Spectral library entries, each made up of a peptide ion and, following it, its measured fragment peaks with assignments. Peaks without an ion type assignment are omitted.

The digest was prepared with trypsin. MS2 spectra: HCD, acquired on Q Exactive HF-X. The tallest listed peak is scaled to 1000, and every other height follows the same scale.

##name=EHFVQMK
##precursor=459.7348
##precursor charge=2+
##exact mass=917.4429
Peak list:
• 789.42 30 [y6+]
• 772.35 20 [b6+]
• 652.36 777 [y5+]
• 641.31 83 [b5+]
• 623.30 162 [b5-H2O+]
• 513.26 98 [b4+]
• 512.27 108 [int. HFVQ]
• 505.29 337 [y4+]
• 495.24 181 [b4-H2O+]
• 450.73 482 [parent-H2O++]
• 414.18 212 [b3+]
• 406.22 181 [y3+]
• 396.17 344 [b3-H2O+]
• 395.21 502 [y6++]
• 389.19 209 [y3-NH3+]
• 388.21 177 [y3-H2O+]
• 375.21 282 [int. FVQ]
• 359.18 22 [int. VQM]
• 285.14 36 [int. HF]
• 278.16 331 [y2+]
• 267.11 576 [b2+]
• 260.15 39 [y2-H2O+]
• 260.11 34 [int. QM]
• 257.14 31 [int. HF-CO]
• 249.10 1000 [b2-H2O+]
• 247.15 68 [int. FV]
• 239.12 106 [a2+]
• 228.14 80 [int. VQ]
• 219.15 65 [int. FV-CO]
• 147.11 358 [y1+]
• 130.09 251 [y1-NH3+]
• 129.10 378 [y1-H2O+]
• 120.08 30 [Imm-F]
• 110.07 261 [Imm-H]
• 104.05 145 [Imm-M]
• 102.06 19 [a1+]
• 101.07 101 [Imm-Q]
ID confidence: 99%

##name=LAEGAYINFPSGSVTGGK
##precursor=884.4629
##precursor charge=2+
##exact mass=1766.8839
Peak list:
• 1454.74 81 [y15+]
• 1326.68 310 [y13+]
• 1163.62 402 [y12+]
• 1050.53 681 [y11+]
• 1033.51 57 [y11-NH3+]
• 979.50 68 [b9+]
• 936.49 364 [y10+]
• 789.42 1000 [y9+]
• 771.41 57 [y9-H2O+]
• 718.39 52 [b7+]
• 692.37 53 [y8+]
• 605.30 226 [b6+]
• 587.29 73 [b6-H2O+]
• 577.31 145 [a6+]
• 461.28 63 [y5+]
• 442.24 171 [b5+]
• 421.18 62 [int. EGAY]
• 414.24 120 [a5+]
• 405.22 64 [int. GAYI]
• 371.20 92 [b4+]
• 362.21 183 [y4+]
• 353.19 48 [b4-H2O+]
• 329.15 145 [int. AEGA]
• 314.17 65 [b3+]
• 292.13 78 [int. GAY]
• 261.16 113 [y3+]
• 258.11 160 [int. AEG]
• 185.13 213 [b2+]
• 157.14 112 [a2+]
• 147.11 70 [y1+]
• 136.08 131 [Imm-Y]
• 129.10 78 [y1-H2O+]
• 120.08 74 [Imm-F]
ID confidence: 99%

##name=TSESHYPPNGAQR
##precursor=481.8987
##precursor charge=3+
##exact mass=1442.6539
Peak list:
• 902.46 158 [y8+]
• 739.39 1000 [y7+]
• 705.30 356 [b6+]
• 687.28 135 [b6-H2O+]
• 672.32 261 [y12++ 13C]
• 671.81 176 [y12++]
• 642.34 605 [y6+]
• 625.32 156 [y6-NH3+]
• 545.29 370 [y5+]
• 542.23 296 [b5+]
• 524.21 145 [b5-H2O+]
• 517.21 198 [int. ESHY]
• 514.23 236 [a5+]
• 431.24 702 [y4+]
• 388.17 129 [int. SHY]
• 370.20 582 [y7++]
• 361.69 150 [y7-NH3++]
• 354.15 375 [int. ESH]
• 336.13 244 [int. ESH-H2O]
• 321.68 225 [y6++]
• 189.09 321 [b2+]
• 175.12 355 [y1+]
• 161.09 701 [a2+]
• 136.08 623 [Imm-Y]
• 110.07 326 [Imm-H]
• 102.06 133 [Imm-E]
ID confidence: 99%